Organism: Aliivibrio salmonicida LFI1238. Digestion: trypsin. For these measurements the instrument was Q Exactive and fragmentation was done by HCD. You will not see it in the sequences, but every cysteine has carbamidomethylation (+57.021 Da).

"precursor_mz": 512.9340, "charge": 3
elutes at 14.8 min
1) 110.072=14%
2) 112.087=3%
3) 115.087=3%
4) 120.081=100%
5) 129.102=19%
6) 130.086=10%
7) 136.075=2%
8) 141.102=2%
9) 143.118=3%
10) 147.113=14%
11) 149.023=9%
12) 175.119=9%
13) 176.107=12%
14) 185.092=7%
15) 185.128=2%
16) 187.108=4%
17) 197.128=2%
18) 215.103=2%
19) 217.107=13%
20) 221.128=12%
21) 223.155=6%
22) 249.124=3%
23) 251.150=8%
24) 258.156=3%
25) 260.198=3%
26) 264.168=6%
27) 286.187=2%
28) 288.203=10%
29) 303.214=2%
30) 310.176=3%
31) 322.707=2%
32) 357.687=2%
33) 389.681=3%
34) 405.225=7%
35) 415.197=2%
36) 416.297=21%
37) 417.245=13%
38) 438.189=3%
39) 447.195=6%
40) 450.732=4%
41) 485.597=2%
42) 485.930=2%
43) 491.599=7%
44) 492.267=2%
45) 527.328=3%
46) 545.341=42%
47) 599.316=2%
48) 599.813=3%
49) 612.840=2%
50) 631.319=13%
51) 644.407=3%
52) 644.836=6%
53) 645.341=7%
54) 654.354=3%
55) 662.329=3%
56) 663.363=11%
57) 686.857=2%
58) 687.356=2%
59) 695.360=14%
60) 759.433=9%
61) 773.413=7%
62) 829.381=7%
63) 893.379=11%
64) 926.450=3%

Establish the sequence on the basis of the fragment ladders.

Taking the precursor at m/z 512.9340 with its charge of 3+, we get a neutral mass of 1535.780 Da.

Take water plus a proton (19.018) as the start and read the y series from the C-terminus:
y1 147.113: +128.095 = K
y2 303.214: +156.101 = R
y3 416.297: +113.083 = L/I
y4 545.341: +129.044 = E
y5 644.407: +99.066 = V
y6 759.433: +115.026 = D
Intact peptide (MH+) less the final y ion: 777.35 = an unread stretch

Stepping through the b ions from the N-terminus, beginning from a proton (1.007):
b2 249.124: +248.117 = a gap that fits F + T (order open)
b3 405.225: +156.101 = R
b5 631.319: +226.094 = a gap that fits E + P (order open)
b7 893.379: +262.060 = a gap that fits D + M(+15.99) (order open)

b 631.319 plus y 759.433 differs from the neutral mass plus two protons by 147.04 = M(+15.99)

Sequence with mass gaps: (248.117 Da)R(226.094 Da)M[Oxidation]DVELRK. L stands for leucine or isoleucine, which have the same mass.

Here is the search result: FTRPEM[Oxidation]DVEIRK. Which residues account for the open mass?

248.117 = FT (calculated 248.116)
226.094 = PE (calculated 226.095)
Whole peptide: calculated 1535.777 Da, measured 1535.780.

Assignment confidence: 99%
Matched peaks: F immonium 120.08, y4 545.34, y3 416.30, y1-H2O 129.10, y11^2 695.36, y1 147.11, b5 631.32, a2 221.13, b7 893.38, y11-CH4SO^2 663.36, y1-NH3 130.09, y6 759.43, b3 405.23, b7-CH4SO 829.38, precursor-CH4SO^3 491.60, y10^2 13C 645.34, y10^2 644.84, y4-H2O^2 264.17, b7^2 447.20, internal-DV-CO 187.11, R-NH3 immonium 112.09, b2 249.12, b6^2 389.68, y5 644.41, b7-H2O^2 438.19, y4-H2O 527.33, internal-TR 258.16, y10-CH4SO^2 612.84, internal-DV 215.10, y5^2 322.71, y2-NH3 286.19, y2 303.21